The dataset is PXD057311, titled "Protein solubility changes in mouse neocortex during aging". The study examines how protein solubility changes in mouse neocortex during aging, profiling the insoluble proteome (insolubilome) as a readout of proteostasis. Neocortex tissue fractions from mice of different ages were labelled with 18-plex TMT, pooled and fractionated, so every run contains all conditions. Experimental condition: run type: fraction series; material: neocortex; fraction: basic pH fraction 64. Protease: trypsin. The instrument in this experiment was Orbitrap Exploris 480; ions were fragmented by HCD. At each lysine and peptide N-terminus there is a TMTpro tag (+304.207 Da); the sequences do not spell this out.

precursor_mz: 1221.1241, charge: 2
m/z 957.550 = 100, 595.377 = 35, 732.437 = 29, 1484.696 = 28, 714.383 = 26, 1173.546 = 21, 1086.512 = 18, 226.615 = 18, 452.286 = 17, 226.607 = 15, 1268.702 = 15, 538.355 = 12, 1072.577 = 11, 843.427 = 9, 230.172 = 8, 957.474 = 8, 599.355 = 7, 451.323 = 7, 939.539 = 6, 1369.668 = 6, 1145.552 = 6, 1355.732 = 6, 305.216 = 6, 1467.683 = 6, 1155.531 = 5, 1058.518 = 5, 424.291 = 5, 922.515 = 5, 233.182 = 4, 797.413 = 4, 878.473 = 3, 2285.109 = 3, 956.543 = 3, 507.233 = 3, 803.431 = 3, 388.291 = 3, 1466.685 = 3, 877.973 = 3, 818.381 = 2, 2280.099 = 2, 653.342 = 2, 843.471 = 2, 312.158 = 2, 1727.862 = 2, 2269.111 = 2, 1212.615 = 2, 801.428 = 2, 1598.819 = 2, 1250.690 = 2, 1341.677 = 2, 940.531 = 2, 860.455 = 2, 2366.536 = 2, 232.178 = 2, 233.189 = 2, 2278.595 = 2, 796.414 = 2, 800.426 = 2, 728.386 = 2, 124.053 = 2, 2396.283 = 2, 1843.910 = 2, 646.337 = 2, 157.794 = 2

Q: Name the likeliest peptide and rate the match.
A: {"FFDENESPVDPQHGSK": "99%"}

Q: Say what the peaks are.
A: 957.55 [y6] | 595.38 [y3] | 732.44 [y4] | 1484.70 [b10] | 714.38 [b3] | 1173.55 [b7] | 1086.51 [b6] | 452.29 [b1] | 1268.70 [y9] | 538.36 [y2] | 1072.58 [y7] | 843.43 [b4] | 957.47 [b5] | 599.36 [b2] | 451.32 [y1] | 939.54 [y6-H2O] | 1369.67 [b9] | 1145.55 [a7] | 1355.73 [y10] | 305.22 [tag ion] | 1155.53 [b7-H2O] | 1058.52 [a6] | 424.29 [a1] | 507.23 [internal PQHGS] | 1466.69 [b10-H2O] | 843.47 [y5-NH3] | 312.16 [internal PVD] | 1727.86 [y13] | 1212.62 [precursor-NH3++] | 1598.82 [y12] | 1250.69 [y9-H2O] | 1341.68 [a9] | 940.53 [y6-NH3]